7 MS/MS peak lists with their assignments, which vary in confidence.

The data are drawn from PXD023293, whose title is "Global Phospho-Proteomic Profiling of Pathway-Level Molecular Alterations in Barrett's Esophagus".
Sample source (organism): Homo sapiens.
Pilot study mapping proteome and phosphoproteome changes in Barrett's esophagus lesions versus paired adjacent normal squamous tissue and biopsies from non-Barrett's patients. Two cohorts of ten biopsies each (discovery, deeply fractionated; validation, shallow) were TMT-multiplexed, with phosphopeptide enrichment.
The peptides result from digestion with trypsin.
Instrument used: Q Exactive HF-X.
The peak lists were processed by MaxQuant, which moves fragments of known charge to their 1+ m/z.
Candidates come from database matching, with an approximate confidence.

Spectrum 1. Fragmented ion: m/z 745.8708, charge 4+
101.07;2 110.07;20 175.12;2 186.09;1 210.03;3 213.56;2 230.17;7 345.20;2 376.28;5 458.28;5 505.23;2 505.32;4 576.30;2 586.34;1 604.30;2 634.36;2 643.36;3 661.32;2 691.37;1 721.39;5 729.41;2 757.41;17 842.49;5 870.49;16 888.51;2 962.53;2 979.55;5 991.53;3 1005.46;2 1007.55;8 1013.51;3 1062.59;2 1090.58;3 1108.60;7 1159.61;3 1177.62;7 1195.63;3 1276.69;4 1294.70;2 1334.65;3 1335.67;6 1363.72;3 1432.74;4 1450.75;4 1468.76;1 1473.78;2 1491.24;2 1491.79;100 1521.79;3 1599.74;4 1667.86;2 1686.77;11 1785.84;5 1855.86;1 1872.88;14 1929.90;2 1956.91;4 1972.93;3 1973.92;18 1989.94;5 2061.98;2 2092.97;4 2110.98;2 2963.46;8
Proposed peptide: (tmt)-LDQGNLHTSVSSAQGQDAAQSEEK(tmt), carrying a sodium ion in place of a proton (+21.982 Da) at an undetermined site (good)
Taxon: Homo sapiens
Measured neutral mass: 2979.454 Da
Marked peaks:
101.07;2 [Q immonium] 110.07;20 [H immonium] 175.12;2 [?] 186.09;1 [int QG] 210.03;3 [?] 213.56;2 [?] 230.17;7 [tag ion] 345.20;2 [?] 376.28;5 [y1] 458.28;5 [b2] 505.23;2 [?] 505.32;4 [y2] 576.30;2 [?] 586.34;1 [b3] 604.30;2 [?] 634.36;2 [y3] 643.36;3 [b4] 661.32;2 [?] 691.37;1 [b11++] 721.39;5 [y4] 729.41;2 [a5] 757.41;17 [b5] 842.49;5 [a6] 870.49;16 [b6] 888.51;2 [?] 962.53;2 [?] 979.55;5 [a7] 991.53;3 [y7] 1005.46;2 [?] 1007.55;8 [b7] 1013.51;3 [?] 1062.59;2 [?] 1090.58;3 [b8-H2O] 1108.60;7 [b8] 1159.61;3 [?] 1177.62;7 [b9-H2O] 1195.63;3 [b9] 1276.69;4 [b10-H2O] 1294.70;2 [b10] 1334.65;3 [?] 1335.67;6 [?] 1363.72;3 [b11-H2O] 1432.74;4 [?] 1450.75;4 [b12-H2O] 1468.76;1 [b12] 1473.78;2 [?] 1491.24;2 [?] 1491.79;100 [?] 1521.79;3 [b13-H2O] 1599.74;4 [y13] 1667.86;2 [b14] 1686.77;11 [y14] 1785.84;5 [y15] 1855.86;1 [y16-NH3] 1872.88;14 [y16] 1929.90;2 [?] 1956.91;4 [y17-NH3] 1972.93;3 [b17-NH3] 1973.92;18 [y17] 1989.94;5 [b17] 2061.98;2 [?] 2092.97;4 [y18-H2O] 2110.98;2 [y18] 2963.46;8 [?]

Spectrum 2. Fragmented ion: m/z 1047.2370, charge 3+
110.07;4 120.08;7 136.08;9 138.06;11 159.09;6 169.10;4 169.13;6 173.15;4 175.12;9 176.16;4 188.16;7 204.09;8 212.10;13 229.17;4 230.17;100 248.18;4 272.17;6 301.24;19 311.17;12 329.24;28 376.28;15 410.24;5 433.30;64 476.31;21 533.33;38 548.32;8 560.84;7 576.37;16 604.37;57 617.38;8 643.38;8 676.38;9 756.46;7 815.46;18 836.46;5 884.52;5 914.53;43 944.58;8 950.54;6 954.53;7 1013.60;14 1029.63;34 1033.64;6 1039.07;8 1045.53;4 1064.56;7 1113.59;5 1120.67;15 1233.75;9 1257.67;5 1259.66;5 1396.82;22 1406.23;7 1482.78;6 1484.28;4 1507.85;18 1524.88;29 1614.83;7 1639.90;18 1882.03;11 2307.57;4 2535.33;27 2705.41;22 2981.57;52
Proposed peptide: (tmt)-VFGAPNVVEDEIDQYLSK(tmt)QDGK(tmt) at M+1 (firm)
Monoisotopic mass: 3137.6853 Da
Bonds covered: 18 of 21
Taxon: Homo sapiens
Measured neutral mass: 3138.689 Da (M+1 peak)
Stretches of unproven order: P5-N6, E9-D10, E11-I12
Marked peaks:
110.07;4 [?] 120.08;7 [F immonium] 136.08;9 [Y immonium] 138.06;11 [?] 159.09;6 [?] 169.10;4 [int AP] 169.13;6 [?] 173.15;4 [?] 175.12;9 [?] 176.16;4 [?] 188.16;7 [?] 204.09;8 [?] 212.10;13 [int PN] 229.17;4 [?] 230.17;100 [tag ion] 248.18;4 [?] 272.17;6 [?] 301.24;19 [a1] 311.17;12 [int PNV] 329.24;28 [b1] 376.28;15 [y1] 410.24;5 [int PNVV] 433.30;64 [y2] 476.31;21 [b2] 533.33;38 [b3] 548.32;8 [y3] 560.84;7 [y6++] 576.37;16 [a4] 604.37;57 [b4] 617.38;8 [y7++] 643.38;8 [?] 676.38;9 [y4] 756.46;7 [?] 815.46;18 [b6] 836.46;5 [?] 884.52;5 [?] 914.53;43 [b7] 944.58;8 [?] 950.54;6 [?] 954.53;7 [?] 1013.60;14 [b8] 1029.63;34 [?] 1033.64;6 [y5] 1039.07;8 [?] 1045.53;4 [?] 1064.56;7 [?] 1113.59;5 [?] 1120.67;15 [y6] 1233.75;9 [y7] 1257.67;5 [b10] 1259.66;5 [y18-NH3++] 1396.82;22 [y8] 1406.23;7 [?] 1482.78;6 [b12-NH3] 1484.28;4 [?] 1507.85;18 [y9-NH3] 1524.88;29 [y9] 1614.83;7 [b13] 1639.90;18 [y10] 1882.03;11 [y12] 2307.57;4 [?] 2535.33;27 [y18] 2705.41;22 [?] 2981.57;52 [?]

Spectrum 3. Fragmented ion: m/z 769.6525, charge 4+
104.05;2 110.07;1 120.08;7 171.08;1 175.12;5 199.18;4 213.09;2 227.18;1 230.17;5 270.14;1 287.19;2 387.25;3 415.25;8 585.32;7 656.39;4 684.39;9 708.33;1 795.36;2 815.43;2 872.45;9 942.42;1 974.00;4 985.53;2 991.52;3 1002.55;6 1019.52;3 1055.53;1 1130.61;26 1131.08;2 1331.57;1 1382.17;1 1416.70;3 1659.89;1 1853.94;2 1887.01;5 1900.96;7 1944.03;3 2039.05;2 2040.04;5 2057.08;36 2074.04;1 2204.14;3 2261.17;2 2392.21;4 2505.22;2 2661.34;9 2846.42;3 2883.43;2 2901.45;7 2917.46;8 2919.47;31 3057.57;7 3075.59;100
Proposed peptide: (tmt)-GQP(ox)GVMGFP(ox)GP(ox)K(tmt)GNDGAP(ox)GK(tmt)NGER (fair)
Measured neutral mass: 3074.581 Da
Marked peaks:
104.05;2 [M immonium] 110.07;1 [?] 120.08;7 [F immonium] 171.08;1 [int P(ox)G] 175.12;5 [y1] 199.18;4 [?] 213.09;2 [?] 227.18;1 [?] 230.17;5 [tag ion] 270.14;1 [int P(ox)GV] 287.19;2 [b1] 387.25;3 [a2] 415.25;8 [b2] 585.32;7 [b4] 656.39;4 [a5] 684.39;9 [b5] 708.33;1 [?] 795.36;2 [?] 815.43;2 [b6] 872.45;9 [b7] 942.42;1 [?] 974.00;4 [?] 985.53;2 [y7-NH3] 991.52;3 [a8] 1002.55;6 [y7] 1019.52;3 [b8] 1055.53;1 [?] 1130.61;26 [y9] 1131.08;2 [y18++] 1331.57;1 [?] 1382.17;1 [?] 1416.70;3 [y12] 1659.89;1 [b12] 1853.94;2 [?] 1887.01;5 [y14] 1900.96;7 [?] 1944.03;3 [y15] 2039.05;2 [y16-H2O] 2040.04;5 [y16-NH3] 2057.08;36 [y16] 2074.04;1 [b17] 2204.14;3 [y17] 2261.17;2 [y18] 2392.21;4 [y19] 2505.22;2 [?] 2661.34;9 [y22] 2846.42;3 [?] 2883.43;2 [?] 2901.45;7 [?] 2917.46;8 [?] 2919.47;31 [?] 3057.57;7 [?] 3075.59;100 [precursor]

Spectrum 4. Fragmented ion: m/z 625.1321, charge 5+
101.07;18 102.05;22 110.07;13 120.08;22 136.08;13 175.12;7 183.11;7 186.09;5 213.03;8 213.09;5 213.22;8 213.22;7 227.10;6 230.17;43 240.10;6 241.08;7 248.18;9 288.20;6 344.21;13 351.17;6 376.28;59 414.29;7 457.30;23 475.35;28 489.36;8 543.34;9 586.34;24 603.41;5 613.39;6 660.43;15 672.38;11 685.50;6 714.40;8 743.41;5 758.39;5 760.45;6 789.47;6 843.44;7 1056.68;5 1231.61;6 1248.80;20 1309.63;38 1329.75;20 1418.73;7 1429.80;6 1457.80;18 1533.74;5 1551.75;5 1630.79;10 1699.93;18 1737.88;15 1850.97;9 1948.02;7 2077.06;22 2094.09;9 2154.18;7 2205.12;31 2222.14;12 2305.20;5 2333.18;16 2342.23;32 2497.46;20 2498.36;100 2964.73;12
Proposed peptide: (tmt)-NLEQEEK(tmt)QLELPEQQEGQVK(tmt) with a calcium ion in place of two protons (+37.947 Da); the site is not settled (good)
Taxon: Homo sapiens
Measured neutral mass: 3120.624 Da
Marked peaks:
101.07;18 [Q immonium] 102.05;22 [E immonium] 110.07;13 [?] 120.08;22 [?] 136.08;13 [?] 175.12;7 [?] 183.11;7 [?] 186.09;5 [?] 213.03;8 [?] 213.09;5 [?] 213.22;8 [?] 213.22;7 [?] 227.10;6 [?] 230.17;43 [tag ion] 240.10;6 [?] 241.08;7 [?] 248.18;9 [?] 288.20;6 [?] 344.21;13 [b1] 351.17;6 [?] 376.28;59 [y1] 414.29;7 [?] 457.30;23 [b2] 475.35;28 [y2] 489.36;8 [?] 543.34;9 [?] 586.34;24 [b3] 603.41;5 [y3] 613.39;6 [?] 660.43;15 [y4] 672.38;11 [?] 685.50;6 [?] 714.40;8 [b4] 743.41;5 [?] 758.39;5 [?] 760.45;6 [?] 789.47;6 [y5] 843.44;7 [b5] 1056.68;5 [?] 1231.61;6 [b16++] 1248.80;20 [?] 1309.63;38 [?] 1329.75;20 [b7] 1418.73;7 [?] 1429.80;6 [a8] 1457.80;18 [b8] 1533.74;5 [y11-H2O] 1551.75;5 [y11] 1630.79;10 [?] 1699.93;18 [?] 1737.88;15 [b10] 1850.97;9 [b11] 1948.02;7 [b12] 2077.06;22 [b13] 2094.09;9 [?] 2154.18;7 [?] 2205.12;31 [b14] 2222.14;12 [?] 2305.20;5 [a15] 2333.18;16 [b15] 2342.23;32 [?] 2497.46;20 [?] 2498.36;100 [?] 2964.73;12 [?]

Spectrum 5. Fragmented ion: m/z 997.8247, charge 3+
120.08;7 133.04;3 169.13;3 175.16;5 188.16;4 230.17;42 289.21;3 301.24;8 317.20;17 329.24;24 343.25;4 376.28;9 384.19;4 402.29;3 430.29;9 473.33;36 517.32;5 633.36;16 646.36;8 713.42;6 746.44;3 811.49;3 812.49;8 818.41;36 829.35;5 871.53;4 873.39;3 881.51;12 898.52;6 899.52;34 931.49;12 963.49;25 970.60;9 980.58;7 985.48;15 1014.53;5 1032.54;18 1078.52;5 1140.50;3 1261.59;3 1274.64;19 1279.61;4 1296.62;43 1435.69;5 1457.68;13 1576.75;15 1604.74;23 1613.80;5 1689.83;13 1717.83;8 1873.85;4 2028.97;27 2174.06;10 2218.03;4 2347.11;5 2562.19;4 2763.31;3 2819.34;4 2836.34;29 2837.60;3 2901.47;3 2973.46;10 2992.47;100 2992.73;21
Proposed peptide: no confident match
Measured neutral mass: 2990.452 Da

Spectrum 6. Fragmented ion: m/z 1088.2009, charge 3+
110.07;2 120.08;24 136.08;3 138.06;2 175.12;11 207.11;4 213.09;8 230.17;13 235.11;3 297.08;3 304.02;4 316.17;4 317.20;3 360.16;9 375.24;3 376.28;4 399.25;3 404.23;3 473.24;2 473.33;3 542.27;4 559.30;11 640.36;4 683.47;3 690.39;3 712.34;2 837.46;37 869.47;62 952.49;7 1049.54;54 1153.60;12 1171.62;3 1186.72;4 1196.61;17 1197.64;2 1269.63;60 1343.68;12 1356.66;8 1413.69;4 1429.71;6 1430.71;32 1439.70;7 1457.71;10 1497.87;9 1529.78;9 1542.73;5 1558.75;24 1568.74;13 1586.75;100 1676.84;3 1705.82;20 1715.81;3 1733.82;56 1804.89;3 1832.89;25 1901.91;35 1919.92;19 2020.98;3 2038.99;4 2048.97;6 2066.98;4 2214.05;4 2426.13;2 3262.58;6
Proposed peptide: (tmt)-SSPRPDGVEDSTEFVSFFPDFLW(ox)TVR (fair)
Measured neutral mass: 3261.581 Da
Marked peaks:
110.07;2 [?] 120.08;24 [F immonium] 136.08;3 [?] 138.06;2 [?] 175.12;11 [y1] 207.11;4 [int SF-CO] 213.09;8 [int PD] 230.17;13 [tag ion] 235.11;3 [int SF] 297.08;3 [?] 304.02;4 [?] 316.17;4 [int LW(ox)] 317.20;3 [b1] 360.16;9 [int FPD] 375.24;3 [y3] 376.28;4 [?] 399.25;3 [?] 404.23;3 [b2] 473.24;2 [int PDFL] 473.33;3 [?] 542.27;4 [?] 559.30;11 [y4-H2O] 640.36;4 [b4-NH3] 683.47;3 [?] 690.39;3 [y5] 712.34;2 [?] 837.46;37 [y6] 869.47;62 [b6] 952.49;7 [y7] 1049.54;54 [y8] 1153.60;12 [?] 1171.62;3 [?] 1186.72;4 [?] 1196.61;17 [y9] 1197.64;2 [?] 1269.63;60 [b10] 1343.68;12 [y10] 1356.66;8 [b11] 1413.69;4 [y11-NH3] 1429.71;6 [a12] 1430.71;32 [y11] 1439.70;7 [b12-H2O] 1457.71;10 [b12] 1497.87;9 [?] 1529.78;9 [y12] 1542.73;5 [?] 1558.75;24 [a13] 1568.74;13 [b13-H2O] 1586.75;100 [b13] 1676.84;3 [y13] 1705.82;20 [a14] 1715.81;3 [b14-H2O] 1733.82;56 [b14] 1804.89;3 [a15] 1832.89;25 [b15] 1901.91;35 [b16-H2O] 1919.92;19 [b16] 2020.98;3 [?] 2038.99;4 [a17] 2048.97;6 [b17-H2O] 2066.98;4 [b17] 2214.05;4 [b18] 2426.13;2 [b20] 3262.58;6 [precursor]

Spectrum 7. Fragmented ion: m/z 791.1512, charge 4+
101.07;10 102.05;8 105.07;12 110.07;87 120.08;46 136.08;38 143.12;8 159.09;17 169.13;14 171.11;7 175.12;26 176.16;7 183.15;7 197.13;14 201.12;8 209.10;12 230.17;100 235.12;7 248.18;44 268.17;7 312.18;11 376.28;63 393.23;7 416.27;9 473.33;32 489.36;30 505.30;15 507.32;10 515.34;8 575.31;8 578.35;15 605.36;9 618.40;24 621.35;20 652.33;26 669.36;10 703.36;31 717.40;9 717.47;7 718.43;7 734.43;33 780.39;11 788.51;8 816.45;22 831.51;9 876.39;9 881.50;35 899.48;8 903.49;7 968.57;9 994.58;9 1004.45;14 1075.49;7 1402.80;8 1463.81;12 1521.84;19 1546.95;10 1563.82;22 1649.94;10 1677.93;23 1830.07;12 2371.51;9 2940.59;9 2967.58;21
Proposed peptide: (tmt)-DVMAGLM(ox)YPPPLYDAHELWHAMK(tmt) at M+2 (speculative); (tmt)-DVMAGLMYPPPLYDAHELW(ox)HAMK(tmt) at M+2 (speculative); (tmt)-DVMAGLMYP(ox)PPLYDAHELWHAMK(tmt) at M+2 (speculative); (tmt)-DVMAGLMYPP(ox)PLYDAHELWHAMK(tmt) at M+2 (speculative)
Measured neutral mass: 3160.576 Da (M+2 peak)
Marked peaks, assuming the first:
101.07;10 [?] 102.05;8 [E immonium] 105.07;12 [?] 110.07;87 [H immonium] 120.08;46 [?] 136.08;38 [Y immonium] 143.12;8 [?] 159.09;17 [W immonium] 169.13;14 [?] 171.11;7 [?] 175.12;26 [?] 176.16;7 [?] 183.15;7 [?] 197.13;14 [?] 201.12;8 [?] 209.10;12 [?] 230.17;100 [tag ion] 235.12;7 [?] 248.18;44 [?] 268.17;7 [?] 312.18;11 [?] 376.28;63 [y1] 393.23;7 [?] 416.27;9 [a2] 473.33;32 [?] 489.36;30 [?] 505.30;15 [?] 507.32;10 [y2] 515.34;8 [?] 575.31;8 [b3] 578.35;15 [y3] 605.36;9 [?] 618.40;24 [?] 621.35;20 [?] 652.33;26 [?] 669.36;10 [?] 703.36;31 [b5] 717.40;9 [?] 717.47;7 [?] 718.43;7 [?] 734.43;33 [?] 780.39;11 [?] 788.51;8 [?] 816.45;22 [b6] 831.51;9 [?] 876.39;9 [?] 881.50;35 [?] 899.48;8 [b7-CH4SO] 903.49;7 [?] 968.57;9 [?] 994.58;9 [?] 1004.45;14 [?] 1075.49;7 [?] 1402.80;8 [?] 1463.81;12 [?] 1521.84;19 [?] 1546.95;10 [?] 1563.82;22 [?] 1649.94;10 [?] 1677.93;23 [?] 1830.07;12 [?] 2371.51;9 [?] 2940.59;9 [?] 2967.58;21 [?]